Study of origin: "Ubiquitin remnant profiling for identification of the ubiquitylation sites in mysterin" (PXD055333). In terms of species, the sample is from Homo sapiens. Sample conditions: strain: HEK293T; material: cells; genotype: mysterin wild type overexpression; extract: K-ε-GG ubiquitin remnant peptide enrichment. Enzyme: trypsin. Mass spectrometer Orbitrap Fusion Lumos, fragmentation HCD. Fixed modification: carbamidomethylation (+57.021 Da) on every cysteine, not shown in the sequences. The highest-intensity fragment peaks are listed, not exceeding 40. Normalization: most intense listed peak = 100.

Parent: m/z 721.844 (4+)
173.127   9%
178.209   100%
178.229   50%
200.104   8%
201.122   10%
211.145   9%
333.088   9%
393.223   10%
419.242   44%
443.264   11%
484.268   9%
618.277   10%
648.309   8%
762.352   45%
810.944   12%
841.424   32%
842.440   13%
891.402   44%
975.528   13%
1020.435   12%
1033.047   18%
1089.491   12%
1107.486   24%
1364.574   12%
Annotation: 419.24 y_3 +PFR, 648.31 y_5 +ND, 762.35 y_7 +GG, 891.40 y_8 +E, 1020.44 y_9 +E, 1107.49 y_10 +S, 618.28 y_11++ +Q, 1364.57 y_12 +E, 201.12 b_2 +SL, 443.26 b_3 +K(+114.04), 173.13 a_2, 200.10 int. AQ, 211.15 int. PL
Best hit: SLK(+114.04)CPLLTAQFFEQSEEGGNDPFR
How sure: 90%
Not ruled out: none in contention
Mods: a diglycine remnant of ubiquitin on K3; Theoretical neutral mass: 2883.3498 Da; Backbone bonds with an ion: 10 of 23; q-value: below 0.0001; Species: Homo sapiens; Measured neutral mass: 2883.347 Da; Residues the ladder does not order: S1-L2, C4-F12, N20-D21, P22-R24